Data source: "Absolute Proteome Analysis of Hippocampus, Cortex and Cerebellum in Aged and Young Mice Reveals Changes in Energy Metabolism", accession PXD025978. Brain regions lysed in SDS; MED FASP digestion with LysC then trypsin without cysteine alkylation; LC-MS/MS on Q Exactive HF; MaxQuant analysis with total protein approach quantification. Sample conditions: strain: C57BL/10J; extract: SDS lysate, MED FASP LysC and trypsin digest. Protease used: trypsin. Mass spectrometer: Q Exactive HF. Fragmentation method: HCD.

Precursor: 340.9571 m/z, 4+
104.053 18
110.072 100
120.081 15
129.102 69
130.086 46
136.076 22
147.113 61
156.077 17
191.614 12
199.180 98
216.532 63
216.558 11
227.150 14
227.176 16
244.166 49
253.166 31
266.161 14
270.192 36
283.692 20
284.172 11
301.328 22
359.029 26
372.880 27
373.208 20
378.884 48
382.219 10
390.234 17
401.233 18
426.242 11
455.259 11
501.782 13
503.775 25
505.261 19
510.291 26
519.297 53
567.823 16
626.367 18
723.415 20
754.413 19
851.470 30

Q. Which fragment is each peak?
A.
* 110.072 = H immonium
* 129.102 = y1-H2O
* 130.086 = y1-NH3
* 147.113 = y1
* 199.180 = a2
* 227.176 = b2
* 266.161 = y2-H2O
* 284.172 = y2
* 378.884 = y9^3
* 382.219 = internal-PQR
* 510.291 = y8-H2O^2
* 519.297 = y8^2
* 567.823 = y9^2
* 723.415 = internal-PQRVLE

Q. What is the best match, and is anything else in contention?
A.
1. LLPQRVLEQHK (confidence 99%)

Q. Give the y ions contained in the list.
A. y1, y2, y8 and y9.